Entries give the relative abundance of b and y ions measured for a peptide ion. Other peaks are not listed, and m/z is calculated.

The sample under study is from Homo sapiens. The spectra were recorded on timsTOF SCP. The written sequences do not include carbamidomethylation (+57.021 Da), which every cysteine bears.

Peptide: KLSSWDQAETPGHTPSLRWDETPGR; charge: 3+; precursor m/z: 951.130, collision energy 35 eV
[329.218,69.1] b3, [430.241,100.0] y4, [508.749,72.9] y8++, [559.283,92.6] y5, [657.333,40.7] y11++, [674.310,54.3] y6
[707.857,58.0] y12++, [717.357,33.3] b6, [776.387,22.2] y13++, [804.898,45.7] y14++, [845.415,43.2] b7, [903.948,64.2] y16++
[1125.530,54.3] y20++, [1146.543,44.4] b10, [1211.575,58.0] b21++, [1305.602,69.1] y23++

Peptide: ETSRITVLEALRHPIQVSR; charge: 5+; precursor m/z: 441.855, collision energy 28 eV
[294.161,84.9] b5++, [361.219,61.6] y3, [418.741,61.6] y7++, [489.278,94.2] y4, [553.333,100.0] y9++, [587.315,10.5] b5
[588.852,89.6] y10++, [602.362,74.4] y5, [653.373,90.7] y11++, [699.415,23.3] y6, [836.474,20.9] y7

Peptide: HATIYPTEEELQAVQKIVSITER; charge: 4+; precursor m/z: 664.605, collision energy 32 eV
[310.151,51.4] b3, [342.179,75.3] b6++, [405.209,36.6] y3, [423.235,38.0] b4, [518.293,43.0] y4, [521.746,23.2] b9++
[537.319,73.2] y9++, [586.267,40.8] b10++, [586.298,75.3] b5, [605.325,71.8] y5, [622.372,56.3] y11++, [704.394,88.0] y6
[706.838,43.0] b12++, [742.943,52.8] y13++, [784.399,26.8] b7, [807.465,100.0] y14++, [817.478,33.1] y7, [913.441,13.4] b8
[945.573,16.9] y8, [976.510,28.2] b17++, [1073.631,13.4] y9

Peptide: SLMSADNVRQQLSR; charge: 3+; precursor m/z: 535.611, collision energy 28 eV
[332.164,22.6] b3, [419.196,70.2] b4, [500.786,63.7] y8++, [593.818,53.2] y10++, [637.334,39.5] y11++, [672.340,21.8] b12++
[702.854,100.0] y12++

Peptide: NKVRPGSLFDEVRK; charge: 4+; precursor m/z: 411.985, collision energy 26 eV
[243.145,55.4] b2, [303.214,38.5] y2, [326.698,68.9] b6++, [342.214,26.3] b3, [370.214,37.8] b7++, [402.282,40.6] y3
[426.756,25.0] b8++, [497.272,42.6] y8++, [498.315,24.3] b4, [531.325,43.2] y4, [557.804,50.0] b10++, [646.352,100.0] y5
[652.389,32.4] b6, [701.894,62.2] y12++, [739.421,26.3] b7, [793.420,41.2] y6